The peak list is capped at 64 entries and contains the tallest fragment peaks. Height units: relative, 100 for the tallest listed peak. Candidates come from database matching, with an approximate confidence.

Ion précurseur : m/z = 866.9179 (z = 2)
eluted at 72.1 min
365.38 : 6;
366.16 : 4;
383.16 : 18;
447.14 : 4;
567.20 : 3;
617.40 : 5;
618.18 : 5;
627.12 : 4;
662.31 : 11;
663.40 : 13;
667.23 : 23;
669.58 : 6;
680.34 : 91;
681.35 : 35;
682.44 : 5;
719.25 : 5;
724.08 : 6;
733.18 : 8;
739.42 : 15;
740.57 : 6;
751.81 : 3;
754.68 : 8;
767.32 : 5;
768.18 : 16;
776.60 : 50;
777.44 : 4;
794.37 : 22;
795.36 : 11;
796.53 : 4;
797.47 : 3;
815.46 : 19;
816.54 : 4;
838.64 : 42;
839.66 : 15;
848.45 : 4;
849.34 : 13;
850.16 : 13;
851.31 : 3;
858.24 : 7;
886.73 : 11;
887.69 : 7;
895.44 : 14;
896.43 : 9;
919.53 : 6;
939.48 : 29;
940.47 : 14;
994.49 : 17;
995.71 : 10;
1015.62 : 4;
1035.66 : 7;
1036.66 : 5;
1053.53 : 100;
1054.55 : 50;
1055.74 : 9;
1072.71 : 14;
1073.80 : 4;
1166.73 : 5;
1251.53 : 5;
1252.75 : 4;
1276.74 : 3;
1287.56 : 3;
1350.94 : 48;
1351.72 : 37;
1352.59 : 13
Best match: HAPNFTAVTNPTVNSY (99%)
Chemical formula: C77H113N21O25 | Explained intensity: 56% | Cleavages seen: 8 of 15 | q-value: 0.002 | Specificity: one end was not made by the enzyme | Residues the ladder does not order: H1-F5, T6-A7, P11-T12, N14-S15
Assigned peaks: 383.16 (y3), 680.34 (y6), 794.37 (y7), 895.44 (y8), 994.49 (y9), 1166.73 (y11), 567.20 (b5), 739.42 (b7), 939.48 (b9), 1053.53 (b10), 1251.53 (b12), 776.60 (b15²⁺), 662.31 (y6-H2O), 663.40 (y6-NH3), 1035.66 (b10-H2O), 681.35 (y6 iso1), 740.57 (b7 iso1), 795.36 (y7 iso1), 896.43 (y8 iso1), 940.47 (b9 iso1), 1036.66 (b10-H2O iso1), 1054.55 (b10 iso1)

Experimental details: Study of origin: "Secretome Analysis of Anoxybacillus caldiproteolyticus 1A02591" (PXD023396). Species sampled: Thermaerobacillus caldiproteolyticus. Sample details: strain: 1A02591; material: culture supernatant (secretome); medium: casein medium (0.3% casein, 0.2% yeast extract, artificial seawater, pH 7.5); time: 12 h growth at 55°C; extract: TCA/acetone precipitated proteins, trypsin digest; genome: JAEILW000000000. Proteins were digested with trypsin. Fragmentation was carried out by CID, with LTQ Orbitrap Elite as the instrument. Expect fragment mass errors of up to 0.5 m/z.